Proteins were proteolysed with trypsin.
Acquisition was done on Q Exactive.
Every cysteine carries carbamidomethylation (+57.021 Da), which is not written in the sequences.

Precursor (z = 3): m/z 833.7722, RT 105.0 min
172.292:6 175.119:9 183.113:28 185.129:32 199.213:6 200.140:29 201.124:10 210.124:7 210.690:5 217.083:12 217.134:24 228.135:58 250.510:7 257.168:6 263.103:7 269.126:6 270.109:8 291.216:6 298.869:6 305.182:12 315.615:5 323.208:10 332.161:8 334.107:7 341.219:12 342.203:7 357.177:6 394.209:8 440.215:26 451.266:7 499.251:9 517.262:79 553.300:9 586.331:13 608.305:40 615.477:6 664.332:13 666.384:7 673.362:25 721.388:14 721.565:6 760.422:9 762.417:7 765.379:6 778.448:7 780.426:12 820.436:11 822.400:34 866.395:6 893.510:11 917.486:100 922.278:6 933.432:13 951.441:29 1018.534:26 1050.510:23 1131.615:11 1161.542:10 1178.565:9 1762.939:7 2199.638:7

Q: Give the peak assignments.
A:
y3 +GTK	305.18
y5 +PD	517.26
y6 +F	664.33
y7 +T	765.38
y8 +G	822.40
y9 +E	951.44
y10 +V	1050.51
y11 +Q	1178.57
b2 +QV	228.14
b3 +L	341.22
b8	780.43
b9 +L	893.51
y5-18	499.25
y9-18	933.43
y11-17	1161.54
b2-18	210.12
b3-18	323.21
b8-18	762.42
a2	200.14
internal IS-18	183.11
internal IS	201.12
internal SE	217.08
internal PDG	270.11
internal DLI	342.20
internal EVQ	357.18
internal PGVAD	440.22
internal PGVADL	553.30

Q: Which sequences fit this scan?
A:
  QVLPGVADLISEVQVEGTFPDGTK - 99%

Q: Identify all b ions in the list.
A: b2, b3, b8 and b9.

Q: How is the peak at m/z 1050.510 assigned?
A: The peak at m/z 1050.510 is the ion y10, which here means the last 10 residues (VEGTFPDGTK), charge 1+.

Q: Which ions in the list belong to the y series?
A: y3, y5, y6, y7, y8, y9, y10 and y11.

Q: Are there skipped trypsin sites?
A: No.